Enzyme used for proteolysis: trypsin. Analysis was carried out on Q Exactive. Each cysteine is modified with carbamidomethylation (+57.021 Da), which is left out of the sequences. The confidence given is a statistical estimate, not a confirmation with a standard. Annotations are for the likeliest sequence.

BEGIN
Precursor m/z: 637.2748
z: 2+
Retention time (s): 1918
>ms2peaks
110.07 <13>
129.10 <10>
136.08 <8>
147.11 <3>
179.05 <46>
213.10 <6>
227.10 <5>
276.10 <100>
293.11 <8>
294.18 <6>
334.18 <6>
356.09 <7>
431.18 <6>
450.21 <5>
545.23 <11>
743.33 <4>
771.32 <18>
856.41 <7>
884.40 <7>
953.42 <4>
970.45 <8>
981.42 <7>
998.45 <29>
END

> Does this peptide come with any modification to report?
No modification to report.

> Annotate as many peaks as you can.
m/z 179.05: y1
m/z 276.10: y2
m/z 431.18: b3
m/z 545.23: b4
m/z 771.32: b6
m/z 884.40: b7
m/z 998.45: b8
m/z 981.42: b8-NH3
m/z 743.33: a6
m/z 856.41: a7
m/z 970.45: a8
m/z 227.10: int PE

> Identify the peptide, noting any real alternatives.
- NCRNPELNPC	0.99

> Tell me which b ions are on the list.
b3, b4, b6, b7 and b8.

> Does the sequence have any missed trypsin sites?
The enzyme failed to cut after R3, giving a count of 1.

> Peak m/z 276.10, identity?
What appears at m/z 276.10 is y2, namely the last 2 residues (PC), charge 1+.

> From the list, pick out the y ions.
y1 and y2.